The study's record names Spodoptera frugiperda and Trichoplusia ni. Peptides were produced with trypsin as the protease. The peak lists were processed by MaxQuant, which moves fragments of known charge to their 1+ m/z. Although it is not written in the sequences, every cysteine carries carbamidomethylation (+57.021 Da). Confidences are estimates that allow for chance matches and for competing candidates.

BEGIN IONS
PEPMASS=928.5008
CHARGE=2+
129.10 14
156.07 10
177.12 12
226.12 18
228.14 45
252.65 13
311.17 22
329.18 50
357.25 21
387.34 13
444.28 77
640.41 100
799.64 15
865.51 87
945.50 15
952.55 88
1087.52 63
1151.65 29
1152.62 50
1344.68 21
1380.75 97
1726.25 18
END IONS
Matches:
- INTFTQAQSPQPVSPIK	0.99
Molecular formula: C83H134N22O26
Error: +1.7 ppm
Matched intensity: 74%
Protein: Drebrin-like protein (LOC113497588, A0A7E5VXH4)
Position in protein: 308-324
Protein's organism: Trichoplusia ni
Residues whose order the peaks leave open: I1-N2, T5-Q6, A7-Q8, P10-Q11, P12-V13, P15-K17
Peaks accounted for: y3 357.25, y4 444.28, y6 640.41, y8 865.51, y9 952.55, y11 1151.65, y13 1380.75, b2 228.14, b3 329.18, y1-H2O 129.10, b3-H2O 311.17, int. PQ 226.12